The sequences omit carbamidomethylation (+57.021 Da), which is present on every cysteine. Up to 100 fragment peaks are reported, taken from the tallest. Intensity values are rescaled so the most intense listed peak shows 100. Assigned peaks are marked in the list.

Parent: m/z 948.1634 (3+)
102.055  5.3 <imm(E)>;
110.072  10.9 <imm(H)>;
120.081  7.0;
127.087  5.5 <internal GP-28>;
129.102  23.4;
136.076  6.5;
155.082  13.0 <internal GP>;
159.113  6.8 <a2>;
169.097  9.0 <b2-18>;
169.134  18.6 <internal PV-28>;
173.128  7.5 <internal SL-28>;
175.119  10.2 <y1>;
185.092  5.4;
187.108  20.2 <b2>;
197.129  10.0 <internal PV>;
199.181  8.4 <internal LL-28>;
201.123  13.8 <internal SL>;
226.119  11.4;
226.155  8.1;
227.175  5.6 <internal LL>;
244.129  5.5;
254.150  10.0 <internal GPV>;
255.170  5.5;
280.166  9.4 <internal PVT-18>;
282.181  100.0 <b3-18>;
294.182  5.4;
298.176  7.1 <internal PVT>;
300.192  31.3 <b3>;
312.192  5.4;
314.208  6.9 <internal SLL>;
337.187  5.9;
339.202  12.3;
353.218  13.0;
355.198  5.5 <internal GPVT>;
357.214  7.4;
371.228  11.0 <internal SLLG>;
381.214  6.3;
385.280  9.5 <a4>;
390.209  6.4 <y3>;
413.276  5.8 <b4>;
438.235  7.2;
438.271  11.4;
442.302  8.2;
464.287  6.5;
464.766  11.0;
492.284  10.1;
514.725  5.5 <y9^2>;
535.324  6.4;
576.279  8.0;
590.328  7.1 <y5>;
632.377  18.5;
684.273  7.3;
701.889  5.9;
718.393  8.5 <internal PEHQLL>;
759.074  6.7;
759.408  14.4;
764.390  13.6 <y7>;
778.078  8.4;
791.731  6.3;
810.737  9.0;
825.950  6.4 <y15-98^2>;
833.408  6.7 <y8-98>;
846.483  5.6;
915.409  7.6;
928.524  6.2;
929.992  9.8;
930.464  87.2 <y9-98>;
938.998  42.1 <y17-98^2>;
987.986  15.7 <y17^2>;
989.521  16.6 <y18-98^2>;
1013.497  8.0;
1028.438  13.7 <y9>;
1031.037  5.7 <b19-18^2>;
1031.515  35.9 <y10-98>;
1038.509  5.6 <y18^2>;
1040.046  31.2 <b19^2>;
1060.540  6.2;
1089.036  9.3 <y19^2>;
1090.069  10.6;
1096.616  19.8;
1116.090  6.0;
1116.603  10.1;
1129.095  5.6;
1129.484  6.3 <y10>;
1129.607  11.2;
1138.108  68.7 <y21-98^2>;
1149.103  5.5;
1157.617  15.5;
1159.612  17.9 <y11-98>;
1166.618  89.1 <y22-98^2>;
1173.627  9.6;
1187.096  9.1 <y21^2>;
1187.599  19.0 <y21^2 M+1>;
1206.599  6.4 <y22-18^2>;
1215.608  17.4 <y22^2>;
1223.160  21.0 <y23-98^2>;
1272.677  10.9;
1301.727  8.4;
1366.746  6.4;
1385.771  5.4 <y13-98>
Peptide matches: {"VSLLGPVTTPEHQLLKTPS(+79.97)SSSLSQR": "55%", "VSLLGPVTTPEHQLLKTPSSS(+79.97)SLSQR": "20%", "VSLLGPVTTPEHQLLKTPSS(+79.97)SSLSQR": "15%"}
The fragments leave the site open.
Protein match: Rac GTPase-activating protein 1 (RACGAP1, Q9H0H5)
Precursor neutral mass: 2841.468 Da

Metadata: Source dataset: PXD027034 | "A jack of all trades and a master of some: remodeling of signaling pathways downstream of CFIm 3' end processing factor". organism=Homo sapiens. Experimental condition: material: cultured cells (cell line). Which instrument? Q Exactive HF.